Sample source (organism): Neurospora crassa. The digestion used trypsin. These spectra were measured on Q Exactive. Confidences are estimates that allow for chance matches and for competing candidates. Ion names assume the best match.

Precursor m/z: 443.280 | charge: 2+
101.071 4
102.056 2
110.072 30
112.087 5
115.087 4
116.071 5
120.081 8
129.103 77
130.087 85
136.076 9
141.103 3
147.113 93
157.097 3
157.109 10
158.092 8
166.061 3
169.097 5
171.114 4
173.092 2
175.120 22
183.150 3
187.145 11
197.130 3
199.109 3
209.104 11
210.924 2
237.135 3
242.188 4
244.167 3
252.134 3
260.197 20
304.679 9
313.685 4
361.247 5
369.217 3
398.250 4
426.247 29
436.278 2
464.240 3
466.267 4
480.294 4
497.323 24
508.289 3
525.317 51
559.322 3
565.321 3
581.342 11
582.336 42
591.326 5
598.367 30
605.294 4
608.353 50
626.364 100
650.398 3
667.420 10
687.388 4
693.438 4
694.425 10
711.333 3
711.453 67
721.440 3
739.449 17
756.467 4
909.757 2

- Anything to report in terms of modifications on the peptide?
  No reportable modification.

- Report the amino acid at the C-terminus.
  Lysine, written K.

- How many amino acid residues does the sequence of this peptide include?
  Residue count: 8.

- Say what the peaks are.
  626.364	b6
147.113	y1
130.087	y1-NH3
129.103	y1-H2O
711.453	a7
525.317	b5
608.353	b6-H2O
598.367	a6
426.247	b4
497.323	a5
260.197	y2
739.449	b7
304.679	b6-H2O²⁺
112.087	imm(R-NH3)
361.247	y3
398.250	a4
171.114	int AV
242.188	y2-H2O
313.685	b6²⁺
508.289	b5-NH3
369.217	int PTAV
721.440	b7-H2O
237.135	b2-NH3
199.109	int PT
173.092	int TA

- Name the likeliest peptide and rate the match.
  RPTAVTIK
Estimated probability: 0.95